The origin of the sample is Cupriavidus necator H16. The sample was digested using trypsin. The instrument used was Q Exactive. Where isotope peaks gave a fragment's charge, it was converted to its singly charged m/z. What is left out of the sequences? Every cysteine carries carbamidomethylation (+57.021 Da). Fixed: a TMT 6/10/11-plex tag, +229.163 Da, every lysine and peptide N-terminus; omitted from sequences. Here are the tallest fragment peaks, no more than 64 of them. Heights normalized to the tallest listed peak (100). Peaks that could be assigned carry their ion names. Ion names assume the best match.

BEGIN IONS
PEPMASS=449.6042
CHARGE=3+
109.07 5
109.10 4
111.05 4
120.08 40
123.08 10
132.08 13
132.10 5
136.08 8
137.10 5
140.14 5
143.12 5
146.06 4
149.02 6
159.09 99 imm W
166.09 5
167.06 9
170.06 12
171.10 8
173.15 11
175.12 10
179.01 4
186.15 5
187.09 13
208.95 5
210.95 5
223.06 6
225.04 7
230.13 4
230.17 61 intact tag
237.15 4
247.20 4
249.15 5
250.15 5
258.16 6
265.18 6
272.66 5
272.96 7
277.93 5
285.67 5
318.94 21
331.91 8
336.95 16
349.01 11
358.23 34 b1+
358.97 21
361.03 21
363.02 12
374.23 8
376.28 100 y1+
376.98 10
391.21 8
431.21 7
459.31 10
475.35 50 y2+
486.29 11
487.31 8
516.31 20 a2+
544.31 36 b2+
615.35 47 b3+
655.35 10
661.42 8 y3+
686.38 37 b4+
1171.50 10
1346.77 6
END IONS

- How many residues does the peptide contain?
  Peptide length = 7 residues.

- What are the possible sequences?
  - QWAAWVK (0.99)

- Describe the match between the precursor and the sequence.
  The theoretical value, m/z 449.6044, yields a relative error of -0.3 ppm.

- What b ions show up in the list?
  b1, b2, b3 and b4.